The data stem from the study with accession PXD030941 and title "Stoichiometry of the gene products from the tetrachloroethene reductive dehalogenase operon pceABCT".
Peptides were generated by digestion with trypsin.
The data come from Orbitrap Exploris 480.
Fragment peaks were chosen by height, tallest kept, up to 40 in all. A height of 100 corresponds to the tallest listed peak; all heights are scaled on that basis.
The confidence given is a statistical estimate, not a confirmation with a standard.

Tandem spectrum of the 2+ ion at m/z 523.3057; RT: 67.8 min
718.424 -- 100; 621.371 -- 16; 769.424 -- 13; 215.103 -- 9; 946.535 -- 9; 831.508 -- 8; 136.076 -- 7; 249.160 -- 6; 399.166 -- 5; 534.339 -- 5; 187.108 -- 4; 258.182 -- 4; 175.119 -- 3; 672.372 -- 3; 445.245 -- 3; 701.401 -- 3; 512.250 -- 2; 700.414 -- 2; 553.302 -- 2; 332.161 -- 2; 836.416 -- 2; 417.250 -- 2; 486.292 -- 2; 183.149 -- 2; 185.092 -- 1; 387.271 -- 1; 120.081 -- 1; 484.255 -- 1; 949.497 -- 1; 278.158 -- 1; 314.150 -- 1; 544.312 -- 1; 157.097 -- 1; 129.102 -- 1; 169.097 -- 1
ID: VDIPSFLVR (confident, 99%)
Chemical formula: C49H80N12O13 | Error: +0.1 ppm | Share of listed intensity explained: 76% | Bond coverage: 7 of 8 | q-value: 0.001 | Neutral mass: 1044.597 Da
Assigned peaks: 718.424 (y6); 621.371 (y5); 215.103 (b2); 946.535 (y8); 831.508 (y7); 534.339 (y4); 187.108 (a2); 175.119 (y1); 445.245 (int(IPSF)); 701.401 (y6-NH3); 700.414 (y6-H2O); 332.161 (int(PSF)); 185.092 (int(PS)); 387.271 (y3); 120.081 (Imm-F); 314.150 (int(PSF-H2O)); 544.312 (int(PSFLV)); 157.097 (int(PS-CO))